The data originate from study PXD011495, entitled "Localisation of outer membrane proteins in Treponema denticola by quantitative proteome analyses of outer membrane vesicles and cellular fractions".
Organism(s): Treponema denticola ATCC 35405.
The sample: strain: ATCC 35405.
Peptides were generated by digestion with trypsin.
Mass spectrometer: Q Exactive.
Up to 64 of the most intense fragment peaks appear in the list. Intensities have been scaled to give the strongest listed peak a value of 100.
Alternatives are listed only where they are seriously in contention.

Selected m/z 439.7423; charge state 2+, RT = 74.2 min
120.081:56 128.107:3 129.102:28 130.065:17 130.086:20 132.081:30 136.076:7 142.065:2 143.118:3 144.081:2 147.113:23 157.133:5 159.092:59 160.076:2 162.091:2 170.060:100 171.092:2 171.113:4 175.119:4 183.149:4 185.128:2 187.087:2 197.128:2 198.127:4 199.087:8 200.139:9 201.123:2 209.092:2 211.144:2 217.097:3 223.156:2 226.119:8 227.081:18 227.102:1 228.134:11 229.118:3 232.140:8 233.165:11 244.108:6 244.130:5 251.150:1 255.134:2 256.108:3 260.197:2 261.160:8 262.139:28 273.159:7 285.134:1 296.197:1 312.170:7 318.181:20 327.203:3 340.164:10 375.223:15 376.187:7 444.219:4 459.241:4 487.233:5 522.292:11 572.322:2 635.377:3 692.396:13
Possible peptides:
1. WGLFLDK [confident, 99%]
PTMs: none
Chemical formula: C44H63N9O10
Monoisotopic mass: 877.4698 Da
Explained intensity: 46%
Cleavages seen: 6 of 6
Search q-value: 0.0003
Source protein: Histidine--tRNA ligase (hisS, P60920)
Taxon: Treponema denticola
Peak identities: 147.113 is y1; 262.139 is y2; 375.223 is y3; 522.292 is y4; 635.377 is y5; 692.396 is y6; 244.108 is b2; 129.102 is y1-H2O; 130.086 is y1-NH3; 244.130 is y2-H2O; 318.181 is internal GLF; 376.187 is internal FLD; 120.081 is imm F; 159.092 is imm W